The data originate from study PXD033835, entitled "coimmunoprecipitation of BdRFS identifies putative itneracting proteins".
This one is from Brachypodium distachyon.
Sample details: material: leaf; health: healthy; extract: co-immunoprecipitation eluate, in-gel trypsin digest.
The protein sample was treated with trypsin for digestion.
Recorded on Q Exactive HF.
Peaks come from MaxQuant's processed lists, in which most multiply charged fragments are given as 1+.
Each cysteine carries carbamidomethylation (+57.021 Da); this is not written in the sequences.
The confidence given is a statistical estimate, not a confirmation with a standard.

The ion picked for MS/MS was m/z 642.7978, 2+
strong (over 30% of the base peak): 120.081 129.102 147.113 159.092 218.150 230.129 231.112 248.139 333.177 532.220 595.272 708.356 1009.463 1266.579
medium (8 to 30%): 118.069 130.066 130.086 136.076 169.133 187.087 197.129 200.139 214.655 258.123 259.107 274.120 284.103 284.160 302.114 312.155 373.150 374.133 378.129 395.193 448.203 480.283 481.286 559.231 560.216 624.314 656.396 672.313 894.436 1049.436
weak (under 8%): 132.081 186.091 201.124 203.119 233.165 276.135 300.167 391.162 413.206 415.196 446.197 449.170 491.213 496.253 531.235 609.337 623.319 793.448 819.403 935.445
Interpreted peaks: 147.113 [y1] | 218.150 [y2] | 333.177 [y3] | 448.203 [y4] | 595.272 [y5] | 708.356 [y6] | 894.436 [y7] | 1009.463 [y8] | 276.135 [b2] | 391.162 [b3] | 129.102 [y1-H2O] | 130.086 [y1-NH3] | 200.139 [y2-H2O] | 201.124 [y2-NH3] | 258.123 [b2-H2O] | 259.107 [b2-NH3] | 373.150 [b3-H2O] | 374.133 [b3-NH3] | 559.231 [b4-H2O] | 560.216 [b4-NH3] | 672.313 [b5-H2O] | 1049.436 [b8-H2O] | 248.139 [a2] | 274.120 [int DW-CO] | 302.114 [int DW] | 378.129 [int FDD] | 415.196 [int DWL] | 449.170 [int FDDA] | 491.213 [int LFDD] | 120.081 [F immonium] | 159.092 [W immonium]
Possible peptides: {"QFDWLFDDAK": "secure, 99%"}
PTMs: none
Formula: C61H81N13O18
Share of listed intensity explained: 69%
Bond coverage: 8 of 9
Taxon: Brachypodium distachyon